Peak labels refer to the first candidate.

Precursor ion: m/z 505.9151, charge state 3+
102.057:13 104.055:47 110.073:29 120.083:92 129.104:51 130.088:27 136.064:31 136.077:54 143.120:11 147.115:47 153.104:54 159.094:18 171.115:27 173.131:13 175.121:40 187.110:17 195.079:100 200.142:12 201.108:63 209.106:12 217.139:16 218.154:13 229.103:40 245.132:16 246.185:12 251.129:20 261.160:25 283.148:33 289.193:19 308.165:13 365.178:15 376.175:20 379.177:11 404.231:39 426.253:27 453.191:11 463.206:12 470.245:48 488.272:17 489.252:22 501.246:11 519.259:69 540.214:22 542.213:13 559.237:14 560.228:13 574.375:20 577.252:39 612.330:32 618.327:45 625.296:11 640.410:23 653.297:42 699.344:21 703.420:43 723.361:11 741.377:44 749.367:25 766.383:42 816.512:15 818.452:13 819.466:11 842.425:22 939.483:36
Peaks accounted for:
ion	m/z
y1 +K	147.115
y2 +A	218.154
y3 +A	289.193
y4 +H	426.253
y5 +W	612.330
y6 +E	741.377
y7 +T	842.425
y8 +P	939.483
y8++	470.245
b2 +PM	229.103
b3 +F	376.175
b4 +S	463.206
b5 +N	577.252
y1-H2O	129.104
y1-NH3	130.088
y2-H2O	200.142
y6-H2O	723.361
b5-H2O	559.237
b5-NH3	560.228
a2	201.108
immonium E	102.057
immonium M	104.055
immonium H	110.073
immonium F	120.083
immonium W	159.094
Leading candidate: PMFSNPTEWHAAK
Confidence: very strong, 99%
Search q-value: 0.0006 | Observed mass: 1514.723 Da | Order taken from the database: P1-M2

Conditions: Sample conditions: material: bacterial cells; medium: meat simulation medium; time: exponential growth phase. The protease here was trypsin. The measurements used Q Exactive HF-X as the mass spectrometer and HCD for fragmentation.